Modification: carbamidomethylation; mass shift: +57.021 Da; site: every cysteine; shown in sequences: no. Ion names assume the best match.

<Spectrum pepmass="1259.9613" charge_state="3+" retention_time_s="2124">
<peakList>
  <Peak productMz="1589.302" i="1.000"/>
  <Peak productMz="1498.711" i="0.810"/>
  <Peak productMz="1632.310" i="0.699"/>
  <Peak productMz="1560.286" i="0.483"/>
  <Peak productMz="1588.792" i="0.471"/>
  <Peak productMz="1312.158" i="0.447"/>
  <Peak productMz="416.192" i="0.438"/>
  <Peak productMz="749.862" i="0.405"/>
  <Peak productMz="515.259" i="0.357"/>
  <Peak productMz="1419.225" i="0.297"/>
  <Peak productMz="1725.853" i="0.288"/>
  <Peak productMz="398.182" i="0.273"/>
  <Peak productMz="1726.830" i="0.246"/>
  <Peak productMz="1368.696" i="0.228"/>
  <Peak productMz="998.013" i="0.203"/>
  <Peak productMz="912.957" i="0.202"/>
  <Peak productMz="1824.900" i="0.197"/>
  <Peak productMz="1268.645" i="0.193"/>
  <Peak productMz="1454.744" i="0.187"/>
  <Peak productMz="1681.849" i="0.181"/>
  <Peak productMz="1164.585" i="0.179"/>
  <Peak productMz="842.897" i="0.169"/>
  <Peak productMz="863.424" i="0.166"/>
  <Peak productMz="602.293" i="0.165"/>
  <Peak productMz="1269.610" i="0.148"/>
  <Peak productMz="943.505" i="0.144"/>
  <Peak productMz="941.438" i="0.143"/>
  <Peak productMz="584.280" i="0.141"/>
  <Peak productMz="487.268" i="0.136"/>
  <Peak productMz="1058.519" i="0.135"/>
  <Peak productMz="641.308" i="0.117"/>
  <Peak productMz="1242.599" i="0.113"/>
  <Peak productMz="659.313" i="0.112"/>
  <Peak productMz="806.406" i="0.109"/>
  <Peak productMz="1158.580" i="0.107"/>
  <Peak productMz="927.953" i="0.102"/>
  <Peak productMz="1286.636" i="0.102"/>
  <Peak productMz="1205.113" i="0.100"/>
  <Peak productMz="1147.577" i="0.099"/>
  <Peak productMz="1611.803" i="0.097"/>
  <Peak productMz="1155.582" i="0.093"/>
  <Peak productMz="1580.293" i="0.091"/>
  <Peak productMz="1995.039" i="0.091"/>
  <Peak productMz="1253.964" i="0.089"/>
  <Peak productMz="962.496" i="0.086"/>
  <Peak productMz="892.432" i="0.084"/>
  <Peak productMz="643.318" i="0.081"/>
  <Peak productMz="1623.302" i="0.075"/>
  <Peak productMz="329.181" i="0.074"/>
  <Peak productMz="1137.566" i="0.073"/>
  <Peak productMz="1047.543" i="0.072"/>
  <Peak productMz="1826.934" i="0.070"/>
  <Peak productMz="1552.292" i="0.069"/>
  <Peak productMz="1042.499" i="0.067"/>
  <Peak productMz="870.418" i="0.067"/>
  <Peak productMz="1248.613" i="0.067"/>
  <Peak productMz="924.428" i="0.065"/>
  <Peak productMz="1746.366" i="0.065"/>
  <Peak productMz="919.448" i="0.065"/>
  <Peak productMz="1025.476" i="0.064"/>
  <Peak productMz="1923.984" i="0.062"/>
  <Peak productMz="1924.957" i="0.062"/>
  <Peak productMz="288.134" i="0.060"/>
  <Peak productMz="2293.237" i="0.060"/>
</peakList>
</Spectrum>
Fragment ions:
643.318  y5
943.505  y8
1058.519  y9
1286.636  y11
1498.711  y13
749.862  y13²⁺
1611.803  y14
806.406  y14²⁺
1725.853  y15
863.424  y15²⁺
1824.900  y16
912.957  y16²⁺
1923.984  y17
962.496  y17²⁺
1995.039  y18
998.013  y18²⁺
1047.543  y19²⁺
1268.645  y24²⁺
1312.158  y25²⁺
1368.696  y26²⁺
1419.225  y27²⁺
1454.744  y28²⁺
1560.286  y30²⁺
1588.792  y31²⁺
1632.310  y32²⁺
1681.849  y33²⁺
288.134  b2
416.192  b3
515.259  b4
602.293  b5
659.313  b6
870.418  b8
941.438  b9
1042.499  b10
1155.582  b11
1242.599  b12
1269.610  y11-NH3
1580.293  y31-NH3²⁺
1623.302  y32-H2O²⁺
398.182  b3-H2O
584.280  b5-H2O
641.308  b6-H2O
924.428  b9-NH3
1025.476  b10-NH3
1137.566  b11-H2O
487.268  a4
1253.964  precursor-H2O³⁺
329.181  int(TQV)
1589.302  y31²⁺+i
Proposed peptide: WTQVSGPNATISGADQAVAVVNLPDLDDKTASFSFR 98%
Formula: C166H257N45O56
Mass error: -0.7 ppm
Share of listed intensity explained: 87%
Backbone bonds with an ion: 21 of 35
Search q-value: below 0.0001
From protein: Peptidase, M36 (Fungalysin) family (MXAN_3564, Q1D6G9)
Protein positions: 1691-1726
Precursor neutral mass: 3776.862 Da
Order taken from the database: W1-T2, P7-N8, G13-A17, P24-D25, L26-D27, K29-A31, S32-R36

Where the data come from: Taxon: Myxococcus xanthus DK 1622. Sample conditions: strain: DK1622 background; material: cells. The peptides come from proteins digested with trypsin. Instrument: Orbitrap Exploris 480, HCD.